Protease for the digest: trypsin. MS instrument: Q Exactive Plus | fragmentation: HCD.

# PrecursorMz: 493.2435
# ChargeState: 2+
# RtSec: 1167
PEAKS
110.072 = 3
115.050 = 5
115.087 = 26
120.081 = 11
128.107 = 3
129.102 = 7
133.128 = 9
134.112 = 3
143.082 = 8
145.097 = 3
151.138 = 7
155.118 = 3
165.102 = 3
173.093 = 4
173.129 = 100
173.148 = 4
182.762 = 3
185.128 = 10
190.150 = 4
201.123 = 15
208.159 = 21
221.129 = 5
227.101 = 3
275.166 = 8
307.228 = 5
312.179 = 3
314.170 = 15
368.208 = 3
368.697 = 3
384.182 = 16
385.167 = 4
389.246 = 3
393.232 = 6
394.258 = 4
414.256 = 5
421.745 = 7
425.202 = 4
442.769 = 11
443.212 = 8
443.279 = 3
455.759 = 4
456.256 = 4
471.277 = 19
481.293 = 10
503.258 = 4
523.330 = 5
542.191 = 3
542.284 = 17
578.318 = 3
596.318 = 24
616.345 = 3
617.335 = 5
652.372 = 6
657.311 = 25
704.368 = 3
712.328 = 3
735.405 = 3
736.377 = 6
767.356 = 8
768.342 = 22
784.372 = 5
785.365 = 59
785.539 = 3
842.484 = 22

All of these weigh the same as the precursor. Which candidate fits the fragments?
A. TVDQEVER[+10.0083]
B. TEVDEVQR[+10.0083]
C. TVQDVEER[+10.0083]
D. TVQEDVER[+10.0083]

C, which is TVQDVEER[+10.0083].

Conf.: confident
Peaks accounted for: a2 at 173.129; y6 at 785.365; y5 at 657.311; y6-NH3 at 768.342; y4 at 542.284; y6-H2O(2+) at 384.182; b2 at 201.123; y2 at 314.170; y1 at 185.128; y3 at 443.212; y6-H2O at 767.356; y3-H2O at 425.202